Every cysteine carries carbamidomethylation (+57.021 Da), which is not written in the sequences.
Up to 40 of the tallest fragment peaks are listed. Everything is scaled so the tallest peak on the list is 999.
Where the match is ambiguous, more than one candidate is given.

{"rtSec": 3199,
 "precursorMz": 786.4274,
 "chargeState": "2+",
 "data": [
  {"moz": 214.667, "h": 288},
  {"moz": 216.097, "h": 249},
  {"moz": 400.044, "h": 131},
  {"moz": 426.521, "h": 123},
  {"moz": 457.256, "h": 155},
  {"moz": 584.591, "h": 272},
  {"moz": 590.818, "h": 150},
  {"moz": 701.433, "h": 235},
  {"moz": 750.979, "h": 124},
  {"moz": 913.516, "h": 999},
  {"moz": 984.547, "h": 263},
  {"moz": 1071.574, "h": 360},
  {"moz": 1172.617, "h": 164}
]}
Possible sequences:
- LATNTSAPDLK[Lactyl]NVR (40%)
- something else (60%)
Observed mass: 1570.840 Da
Fragment matches: internal-TN 216.10, y7++ 457.26, y5+ 701.43, y7+ 913.52, y8+ 984.55, y9+ 1071.57, y10+ 1172.62

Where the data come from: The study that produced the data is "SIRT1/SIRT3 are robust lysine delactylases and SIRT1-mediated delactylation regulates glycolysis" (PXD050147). Biological source: Homo sapiens. Sample details: strain: HepG2; material: cells; health: hepatoblastoma; genotype: wild type; extract: lysine lactylation peptide enrichment (pan anti-Kla). Digestion enzyme: trypsin. Measured on Q Exactive HF (HCD).